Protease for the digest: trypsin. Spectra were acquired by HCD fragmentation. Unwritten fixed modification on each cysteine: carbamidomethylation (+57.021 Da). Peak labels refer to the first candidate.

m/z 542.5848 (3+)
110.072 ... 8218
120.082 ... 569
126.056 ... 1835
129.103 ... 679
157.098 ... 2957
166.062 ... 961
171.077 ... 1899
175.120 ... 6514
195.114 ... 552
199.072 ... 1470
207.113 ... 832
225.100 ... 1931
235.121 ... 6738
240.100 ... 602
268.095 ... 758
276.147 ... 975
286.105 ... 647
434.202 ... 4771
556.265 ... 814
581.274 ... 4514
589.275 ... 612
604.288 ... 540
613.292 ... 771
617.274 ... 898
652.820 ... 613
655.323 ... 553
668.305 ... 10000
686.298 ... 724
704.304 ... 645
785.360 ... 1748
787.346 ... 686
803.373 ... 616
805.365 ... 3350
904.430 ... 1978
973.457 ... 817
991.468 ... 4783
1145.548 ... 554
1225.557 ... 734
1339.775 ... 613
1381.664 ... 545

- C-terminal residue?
  Arginine, written R.

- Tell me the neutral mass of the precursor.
  Neutral mass: 1624.733 Da; formula: (m/z − 1.00728) × 3.

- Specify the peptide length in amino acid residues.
  A total of 15 residues.

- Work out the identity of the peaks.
  110.072: immonium H | 120.082: immonium F | 175.120: y1+ | 195.114: PP internal | 199.072: b2-H2O+ | 225.100: HS internal | 235.121: PH internal | 286.105: b3-H2O+ | 434.202: y4+ | 581.274: y5+ | 604.288: y11-H2O++ | 613.292: y11++ | 617.274: b6-H2O+ | 652.820: y12-H2O++ | 668.305: y6+ | 704.304: b7-H2O+ | 787.346: y7-H2O+ | 803.373: b8-H2O+ | 805.365: y7+ | 904.430: y8+ | 973.457: y9-H2O+ | 991.468: y9+

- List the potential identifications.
  ESSPPHSVHSFSGDR (99%)

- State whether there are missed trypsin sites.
  No missed cleavages.

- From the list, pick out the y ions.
  y1, y4, y5, y6, y7, y8, y9 and y11.